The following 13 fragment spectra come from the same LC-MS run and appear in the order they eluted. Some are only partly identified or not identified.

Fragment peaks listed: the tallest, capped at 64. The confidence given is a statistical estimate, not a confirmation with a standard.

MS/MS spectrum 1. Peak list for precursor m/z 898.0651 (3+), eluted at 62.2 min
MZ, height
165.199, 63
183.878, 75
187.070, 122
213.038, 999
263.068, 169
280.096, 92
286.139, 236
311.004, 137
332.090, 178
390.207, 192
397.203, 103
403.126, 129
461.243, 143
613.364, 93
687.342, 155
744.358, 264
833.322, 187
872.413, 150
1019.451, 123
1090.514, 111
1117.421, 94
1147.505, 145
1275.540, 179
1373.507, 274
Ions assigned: 390.21 -> y4; 461.24 -> y5; 687.34 -> y7; 744.36 -> y8; 872.41 -> y9; 1019.45 -> y10; 1147.51 -> y12; 187.07 -> b2; 286.14 -> b3
Rank 1: DAVAGSGATDAEAGTAAGAGAM[Oxidation]QGPEAGTGR picked at isotope +1, probability 0.90

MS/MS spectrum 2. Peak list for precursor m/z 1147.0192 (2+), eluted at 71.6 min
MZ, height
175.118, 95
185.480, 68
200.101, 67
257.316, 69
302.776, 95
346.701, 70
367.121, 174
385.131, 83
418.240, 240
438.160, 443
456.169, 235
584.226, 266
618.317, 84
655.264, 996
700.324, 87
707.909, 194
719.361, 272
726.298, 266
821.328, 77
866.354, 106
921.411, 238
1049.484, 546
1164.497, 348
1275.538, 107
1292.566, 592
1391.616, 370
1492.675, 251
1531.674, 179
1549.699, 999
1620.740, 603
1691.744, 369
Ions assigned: 175.12 -> y1; 418.24 -> y4; 618.32 -> y6; 719.36 -> y7; 921.41 -> y9; 1049.48 -> y11; 1164.50 -> y12; 1292.57 -> y13; 1391.62 -> y14; 1492.68 -> y15; 1549.70 -> y16; 1620.74 -> y17; 1691.74 -> y18; 200.10 -> b2; 1275.54 -> y13-NH3; 1531.67 -> y16-H2O; 385.13 -> b4-NH3; 456.17 -> b5-NH3; 584.23 -> b6-NH3; 655.26 -> b7-NH3; 726.30 -> b8-NH3
Rank 1: QADSAQAAGTVQDGASDTAESGVR picked at isotope +1, probability 0.90 / Q[Deamidated]ADSAQAAGTVQDGASDTAESGVR, probability 0.10
Either deamidation, or the instrument picked a heavier isotope.

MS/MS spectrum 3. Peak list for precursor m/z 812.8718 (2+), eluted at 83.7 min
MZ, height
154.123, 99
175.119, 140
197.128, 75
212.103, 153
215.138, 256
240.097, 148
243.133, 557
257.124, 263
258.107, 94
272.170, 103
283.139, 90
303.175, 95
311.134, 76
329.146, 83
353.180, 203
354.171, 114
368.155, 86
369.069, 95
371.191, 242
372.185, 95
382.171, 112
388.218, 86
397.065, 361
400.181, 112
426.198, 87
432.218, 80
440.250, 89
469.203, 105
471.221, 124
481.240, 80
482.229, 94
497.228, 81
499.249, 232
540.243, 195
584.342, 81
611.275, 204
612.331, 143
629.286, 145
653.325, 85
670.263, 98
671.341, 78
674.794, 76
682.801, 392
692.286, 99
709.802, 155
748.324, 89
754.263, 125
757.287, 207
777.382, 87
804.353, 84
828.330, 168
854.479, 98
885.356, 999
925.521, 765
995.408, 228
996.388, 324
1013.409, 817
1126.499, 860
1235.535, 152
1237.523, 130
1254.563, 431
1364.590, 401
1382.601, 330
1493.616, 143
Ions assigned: 670.26 -> y7; 757.29 -> y8; 828.33 -> y9; 885.36 -> y10; 1013.41 -> y11; 1126.50 -> y12; 1382.60 -> y14; 243.13 -> b2; 371.19 -> b3; 499.25 -> b4; 612.33 -> b5; 1364.59 -> b14; 995.41 -> y11-H2O; 996.39 -> y11-NH3; 1237.52 -> y13-NH3; 353.18 -> b3-H2O; 481.24 -> b4-H2O; 215.14 -> a2; 584.34 -> a5; 804.35 -> precursor-NH3^2; 240.10 -> int(EQ-H2O); 257.12 -> int(QQ); 258.11 -> int(EQ)
Rank 1: LEQQLQGASGSGGEEL, carrying a sodium ion in place of a proton (+21.982 Da) at an undetermined site, probability 0.90

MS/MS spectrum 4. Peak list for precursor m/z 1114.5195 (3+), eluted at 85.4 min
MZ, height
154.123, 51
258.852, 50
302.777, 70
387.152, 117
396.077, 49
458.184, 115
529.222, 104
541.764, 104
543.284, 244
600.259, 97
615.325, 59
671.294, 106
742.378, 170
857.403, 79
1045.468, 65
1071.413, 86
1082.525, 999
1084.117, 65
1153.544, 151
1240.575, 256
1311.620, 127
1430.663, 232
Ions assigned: 543.28 -> y5; 742.38 -> y8; 857.40 -> y9; 1082.53 -> y11; 541.76 -> y11^2; 1153.54 -> y12; 1240.58 -> y13; 1311.62 -> y14; 1430.66 -> b17; 458.18 -> int(PSSDA); 529.22 -> int(PSSDAA)
Rank 1: LDGAAGGTGASTAETAVPSSDAAAASAPQDGAAPAAER picked at isotope +1, probability 0.60

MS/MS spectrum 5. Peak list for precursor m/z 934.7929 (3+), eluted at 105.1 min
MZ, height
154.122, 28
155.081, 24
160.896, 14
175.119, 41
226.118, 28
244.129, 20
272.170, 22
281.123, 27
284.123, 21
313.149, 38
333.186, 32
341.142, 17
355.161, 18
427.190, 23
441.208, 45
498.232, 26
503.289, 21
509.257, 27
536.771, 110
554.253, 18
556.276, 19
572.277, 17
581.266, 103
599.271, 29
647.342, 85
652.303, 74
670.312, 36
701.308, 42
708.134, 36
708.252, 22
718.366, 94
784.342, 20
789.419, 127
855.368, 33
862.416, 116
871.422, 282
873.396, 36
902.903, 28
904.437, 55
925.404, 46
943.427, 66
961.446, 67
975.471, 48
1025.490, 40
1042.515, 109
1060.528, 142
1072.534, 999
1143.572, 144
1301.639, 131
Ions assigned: 175.12 -> y1; 333.19 -> y3; 503.29 -> y5; 647.34 -> y7; 718.37 -> y8; 789.42 -> y9; 904.44 -> y10; 975.47 -> y11; 1072.53 -> y12; 536.77 -> y12^2; 1143.57 -> y13; 572.28 -> y13^2; 1301.64 -> y15; 871.42 -> y21^2; 1042.52 -> y25^2; 961.45 -> b11; 1060.53 -> b12; 862.42 -> y21-H2O^2; 701.31 -> b8-NH3; 873.40 -> b10-NH3; 943.43 -> b11-H2O; 155.08 -> int(PG); 226.12 -> int(PGA); 244.13 -> int(TAA); 284.12 -> int(PAD); 313.15 -> int(PGAS); 355.16 -> int(APAD); 441.21 -> int(PGASGA)
Rank 1: SGTSASNLTAAVPGASGAGTAPADAAGSAVSAR picked at isotope +1, probability 0.90

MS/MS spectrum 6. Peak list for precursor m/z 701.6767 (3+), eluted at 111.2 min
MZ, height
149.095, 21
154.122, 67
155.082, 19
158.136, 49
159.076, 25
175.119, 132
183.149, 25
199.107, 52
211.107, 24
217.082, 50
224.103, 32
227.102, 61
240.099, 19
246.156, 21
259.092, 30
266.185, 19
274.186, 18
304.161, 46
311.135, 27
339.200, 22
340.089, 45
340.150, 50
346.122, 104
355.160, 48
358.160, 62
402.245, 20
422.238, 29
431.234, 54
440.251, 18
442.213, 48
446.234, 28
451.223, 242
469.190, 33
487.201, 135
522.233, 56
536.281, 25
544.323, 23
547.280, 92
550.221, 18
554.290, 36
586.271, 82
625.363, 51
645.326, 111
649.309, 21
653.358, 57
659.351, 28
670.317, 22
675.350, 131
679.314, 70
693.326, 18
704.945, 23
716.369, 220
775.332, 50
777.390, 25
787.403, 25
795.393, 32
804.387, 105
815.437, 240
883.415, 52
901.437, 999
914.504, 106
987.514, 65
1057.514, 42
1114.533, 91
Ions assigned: 175.12 -> y1; 304.16 -> y2; 446.23 -> y4; 547.28 -> y5; 675.35 -> y6; 804.39 -> y7; 901.44 -> y8; 451.22 -> y8^2; 1057.51 -> y10; 1114.53 -> y11; 777.39 -> y16^2; 159.08 -> b2; 340.09 -> b3; 550.22 -> b5; 775.33 -> b8; 883.42 -> y8-H2O; 442.21 -> y8-H2O^2; 522.23 -> a5; 155.08 -> int(PG); 199.11 -> int(PE-CO); 227.10 -> int(PE); 339.20 -> int(IPGA); 355.16 -> int(PEQ); 440.25 -> int(PGALT)
Rank 1: GTT[Phospho]PIPGALTGGVPEQTAAER, probability 0.95

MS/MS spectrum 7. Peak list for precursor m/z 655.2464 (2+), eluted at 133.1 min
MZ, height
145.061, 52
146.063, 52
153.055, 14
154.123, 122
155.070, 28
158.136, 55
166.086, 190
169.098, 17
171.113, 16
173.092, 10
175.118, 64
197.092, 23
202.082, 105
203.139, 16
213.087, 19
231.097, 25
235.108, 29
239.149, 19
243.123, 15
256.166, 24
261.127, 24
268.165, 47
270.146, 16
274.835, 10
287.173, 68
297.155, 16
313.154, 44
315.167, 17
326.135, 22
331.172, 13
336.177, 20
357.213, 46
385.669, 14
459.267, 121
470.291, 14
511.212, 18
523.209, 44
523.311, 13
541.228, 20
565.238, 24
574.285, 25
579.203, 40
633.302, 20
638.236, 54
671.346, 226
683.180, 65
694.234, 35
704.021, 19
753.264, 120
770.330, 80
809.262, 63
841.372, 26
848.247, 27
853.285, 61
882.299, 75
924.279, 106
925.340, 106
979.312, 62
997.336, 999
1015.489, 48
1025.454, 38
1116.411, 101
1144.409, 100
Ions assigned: 166.09 -> y1; 313.15 -> y2; 924.28 -> y7; 145.06 -> b2; 202.08 -> b3; 315.17 -> b4; 523.21 -> b6; 638.24 -> b7; 753.26 -> b8; 882.30 -> b9; 997.34 -> b10; 1144.41 -> b11; 297.16 -> b4-H2O; 979.31 -> b10-H2O; 287.17 -> a4; 1116.41 -> a11; 171.11 -> int(GL)
Rank 1: SGGLADDDEDFF + a sodium ion in place of a proton (+21.982 Da) (site open), probability 0.90

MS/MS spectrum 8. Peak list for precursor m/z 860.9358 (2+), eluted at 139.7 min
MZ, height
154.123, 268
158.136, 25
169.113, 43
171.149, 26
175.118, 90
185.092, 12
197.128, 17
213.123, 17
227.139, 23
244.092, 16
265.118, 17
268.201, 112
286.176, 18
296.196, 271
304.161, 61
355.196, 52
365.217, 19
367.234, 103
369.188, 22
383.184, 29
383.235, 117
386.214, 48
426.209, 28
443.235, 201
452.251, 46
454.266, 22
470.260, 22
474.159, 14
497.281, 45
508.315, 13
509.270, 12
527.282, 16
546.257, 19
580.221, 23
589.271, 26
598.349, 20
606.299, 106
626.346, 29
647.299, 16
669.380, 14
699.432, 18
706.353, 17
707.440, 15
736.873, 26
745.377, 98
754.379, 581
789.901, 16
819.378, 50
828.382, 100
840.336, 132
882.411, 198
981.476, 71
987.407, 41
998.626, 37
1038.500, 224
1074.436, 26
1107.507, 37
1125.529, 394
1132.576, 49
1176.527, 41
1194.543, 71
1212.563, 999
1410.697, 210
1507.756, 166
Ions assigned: 175.12 -> y1; 386.21 -> y3; 443.24 -> y4; 606.30 -> y5; 882.41 -> y7; 981.48 -> y8; 1038.50 -> y9; 1125.53 -> y10; 1212.56 -> y11; 1410.70 -> y12; 1507.76 -> y13; 754.38 -> y13^2; 789.90 -> y14^2; 369.19 -> y3-NH3; 426.21 -> y4-NH3; 589.27 -> y5-NH3; 1194.54 -> y11-H2O; 745.38 -> y13-H2O^2; 268.20 -> int(PK[Butyryl]-CO); 286.18 -> int(K[Butyryl]S); 296.20 -> int(PK[Butyryl]); 367.23 -> int(APK[Butyryl]); 454.27 -> int(APK[Butyryl]S); 470.26 -> int(PK[Butyryl]SS); 527.28 -> int(PK[Butyryl]SSG); 626.35 -> int(PK[Butyryl]SSGV)
Rank 1: AAAPK[Butyryl]SSGVEFYGPNR, probability 0.90

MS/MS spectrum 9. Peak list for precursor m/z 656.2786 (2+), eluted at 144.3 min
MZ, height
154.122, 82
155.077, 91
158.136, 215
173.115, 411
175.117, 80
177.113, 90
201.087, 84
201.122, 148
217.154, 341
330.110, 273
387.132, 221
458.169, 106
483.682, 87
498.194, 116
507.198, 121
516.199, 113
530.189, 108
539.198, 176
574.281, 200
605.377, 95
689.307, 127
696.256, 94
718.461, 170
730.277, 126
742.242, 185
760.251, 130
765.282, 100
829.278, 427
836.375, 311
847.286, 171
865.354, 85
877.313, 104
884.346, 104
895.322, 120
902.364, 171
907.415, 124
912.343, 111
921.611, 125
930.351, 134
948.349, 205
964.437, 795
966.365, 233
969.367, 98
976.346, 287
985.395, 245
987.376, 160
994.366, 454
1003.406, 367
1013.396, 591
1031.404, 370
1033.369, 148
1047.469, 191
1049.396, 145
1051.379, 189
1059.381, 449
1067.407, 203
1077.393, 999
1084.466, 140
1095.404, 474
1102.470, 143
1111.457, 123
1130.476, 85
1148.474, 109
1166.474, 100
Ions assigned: 217.15 -> y2; 689.31 -> y6; 836.38 -> y7; 907.42 -> y8; 964.44 -> y9; 1111.46 -> y10; 201.09 -> b2; 760.25 -> b7; 847.29 -> b8; 994.37 -> b9; 1095.40 -> b10; 1047.47 -> y10-CH4SO; 330.11 -> b3-H2O; 387.13 -> b4-H2O; 458.17 -> b5-H2O; 696.26 -> b7-CH4SO; 742.24 -> b7-H2O; 829.28 -> b8-H2O; 930.35 -> b9-CH4SO; 976.35 -> b9-H2O; 1031.40 -> b10-CH4SO; 1077.39 -> b10-H2O; 1130.48 -> b11-CH4SO; 966.37 -> a9; 1067.41 -> a10; 201.12 -> int(TV)
Rank 1: EAM[Oxidation]GAFDSFTVV and a sodium ion in place of a proton (+21.982 Da), position not fixed by the fragments, probability 0.90

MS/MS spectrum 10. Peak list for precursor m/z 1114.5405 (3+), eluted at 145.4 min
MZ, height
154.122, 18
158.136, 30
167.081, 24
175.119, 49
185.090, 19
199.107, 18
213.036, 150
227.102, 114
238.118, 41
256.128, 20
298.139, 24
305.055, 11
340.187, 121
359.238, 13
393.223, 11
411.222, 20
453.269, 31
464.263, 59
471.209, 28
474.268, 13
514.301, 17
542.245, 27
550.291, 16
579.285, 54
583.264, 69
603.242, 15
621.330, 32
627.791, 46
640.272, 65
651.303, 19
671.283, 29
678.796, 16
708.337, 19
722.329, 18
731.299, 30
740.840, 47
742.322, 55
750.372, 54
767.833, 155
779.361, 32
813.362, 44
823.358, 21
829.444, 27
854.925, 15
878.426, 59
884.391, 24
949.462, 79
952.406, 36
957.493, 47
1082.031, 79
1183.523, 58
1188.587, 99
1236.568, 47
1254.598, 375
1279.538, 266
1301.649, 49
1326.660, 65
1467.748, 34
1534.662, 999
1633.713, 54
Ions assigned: 175.12 -> y1; 464.26 -> y4; 579.29 -> y5; 823.36 -> y7; 952.41 -> y8; 1279.54 -> y11; 640.27 -> y11^2; 1534.66 -> y14; 767.83 -> y14^2; 1633.71 -> y15; 550.29 -> b6; 621.33 -> b7; 750.37 -> b8; 878.43 -> b10; 949.46 -> b11; 1183.52 -> b13; 1254.60 -> b14; 1236.57 -> b14-H2O; 167.08 -> int(PS-H2O); 185.09 -> int(PS); 199.11 -> int(PT); 227.10 -> int(PE); 238.12 -> int(PSA-H2O); 256.13 -> int(PSA); 298.14 -> int(APE); 340.19 -> int(PEL); 411.22 -> int(APEL); 453.27 -> int(PELL)
Rank 1: VAGPPQAEGAASM[Oxidation]APELLVPSAPTEEEDDFAAR picked at isotope +2, probability 0.90

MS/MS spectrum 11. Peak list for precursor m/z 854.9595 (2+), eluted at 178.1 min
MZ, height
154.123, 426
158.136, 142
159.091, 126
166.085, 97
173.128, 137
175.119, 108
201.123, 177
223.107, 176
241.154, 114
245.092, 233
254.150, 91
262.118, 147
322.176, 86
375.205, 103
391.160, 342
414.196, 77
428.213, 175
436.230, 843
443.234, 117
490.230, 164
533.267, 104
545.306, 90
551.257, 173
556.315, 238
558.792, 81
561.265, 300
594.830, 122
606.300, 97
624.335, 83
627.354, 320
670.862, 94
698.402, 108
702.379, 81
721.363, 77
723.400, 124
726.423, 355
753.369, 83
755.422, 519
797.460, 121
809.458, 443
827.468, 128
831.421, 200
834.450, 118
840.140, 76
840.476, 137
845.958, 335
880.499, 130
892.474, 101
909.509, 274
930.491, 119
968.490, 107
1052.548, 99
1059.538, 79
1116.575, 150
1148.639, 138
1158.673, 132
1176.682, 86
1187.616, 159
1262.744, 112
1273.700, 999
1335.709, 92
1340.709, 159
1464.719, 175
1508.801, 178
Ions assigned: 166.09 -> y1; 223.11 -> y2; 322.18 -> y3; 1148.64 -> y10; 391.16 -> b3; 490.23 -> b4; 561.27 -> b5; 1116.58 -> b9; 558.79 -> b9^2; 1187.62 -> b10; 245.09 -> b2-H2O
Rank 1: FDQVAPM[Oxidation]LK[Butyryl]AVTVGF, probability 0.90

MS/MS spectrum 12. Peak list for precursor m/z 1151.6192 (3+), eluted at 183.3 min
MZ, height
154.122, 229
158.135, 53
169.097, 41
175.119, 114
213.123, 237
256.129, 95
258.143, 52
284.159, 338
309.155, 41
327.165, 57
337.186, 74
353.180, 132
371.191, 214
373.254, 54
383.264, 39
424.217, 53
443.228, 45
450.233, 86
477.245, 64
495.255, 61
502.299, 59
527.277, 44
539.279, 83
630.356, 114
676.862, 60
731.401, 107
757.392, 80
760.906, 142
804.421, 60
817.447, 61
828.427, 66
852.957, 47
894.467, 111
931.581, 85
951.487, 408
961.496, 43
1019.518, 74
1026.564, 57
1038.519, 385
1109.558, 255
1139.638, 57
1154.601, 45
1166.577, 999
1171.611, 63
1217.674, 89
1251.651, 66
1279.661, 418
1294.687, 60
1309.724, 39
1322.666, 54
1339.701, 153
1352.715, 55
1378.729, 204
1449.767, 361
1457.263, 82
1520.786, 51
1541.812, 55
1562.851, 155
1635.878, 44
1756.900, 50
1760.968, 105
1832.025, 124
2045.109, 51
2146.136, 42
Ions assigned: 175.12 -> y1; 373.25 -> y3; 502.30 -> y4; 630.36 -> y6; 731.40 -> y7; 894.47 -> y8; 951.49 -> y9; 1038.52 -> y10; 1109.56 -> y11; 1166.58 -> y12; 1279.66 -> y13; 1378.73 -> y14; 1449.77 -> y15; 1562.85 -> y16; 1635.88 -> y34^2; 353.18 -> b4; 424.22 -> b5; 1294.69 -> y26-H2O^2; 1541.81 -> y32-H2O^2; 1352.72 -> b29-H2O^2; 169.10 -> int(PA); 256.13 -> int(ASP); 258.14 -> int(VAS); 327.17 -> int(ASPA); 337.19 -> int(PAPA); 495.26 -> int(PAPASA)
Rank 1: AQ[Ammonia-loss]AVASPAPASAPM[Oxidation]KTNVAKIAVLGASGYTGAEVVR, probability 0.40

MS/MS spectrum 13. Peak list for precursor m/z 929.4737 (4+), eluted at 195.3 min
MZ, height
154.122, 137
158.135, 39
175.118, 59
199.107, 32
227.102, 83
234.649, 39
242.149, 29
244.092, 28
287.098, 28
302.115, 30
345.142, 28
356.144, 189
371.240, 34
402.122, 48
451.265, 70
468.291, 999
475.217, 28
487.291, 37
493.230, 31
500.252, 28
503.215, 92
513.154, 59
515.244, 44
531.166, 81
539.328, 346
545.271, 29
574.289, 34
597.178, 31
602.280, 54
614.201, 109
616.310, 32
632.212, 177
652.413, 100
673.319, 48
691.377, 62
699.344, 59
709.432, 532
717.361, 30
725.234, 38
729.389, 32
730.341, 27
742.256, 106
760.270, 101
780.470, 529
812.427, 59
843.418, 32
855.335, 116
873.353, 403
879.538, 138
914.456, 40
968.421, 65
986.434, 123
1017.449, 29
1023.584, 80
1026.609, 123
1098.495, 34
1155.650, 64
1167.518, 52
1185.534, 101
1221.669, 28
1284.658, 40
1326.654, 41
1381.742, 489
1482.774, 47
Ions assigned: 175.12 -> y1; 371.24 -> y3; 468.29 -> y4; 234.65 -> y4^2; 539.33 -> y5; 652.41 -> y6; 709.43 -> y7; 780.47 -> y8; 879.54 -> y9; 1026.61 -> y10; 1155.65 -> y11; 1381.74 -> y13; 691.38 -> y13^2; 451.27 -> y4-NH3; 199.11 -> int(TP); 227.10 -> int(PE); 242.15 -> int(QL); 244.09 -> int(DQ); 287.10 -> int(GDN); 345.14 -> int(DTQ); 356.14 -> int(PEE); 402.12 -> int(GDND); 503.22 -> int(PEEF); 602.28 -> int(PEEFV); 673.32 -> int(PEEFVA)
Rank 1: MSGDNDTQLIQAKMATLGLDQTPEEFVAGLAPPVR picked at isotope +1, probability 0.75 / MSGDN[Deamidated]DTQLIQAKMATLGLDQTPEEFVAGLAPPVR, probability 0.05
Either deamidation, or the instrument picked a heavier isotope.

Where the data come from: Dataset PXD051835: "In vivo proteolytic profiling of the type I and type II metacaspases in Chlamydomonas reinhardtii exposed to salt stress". Source organism: Chlamydomonas reinhardtii. The proteins had been digested by trypsin. Acquired on Q Exactive HF.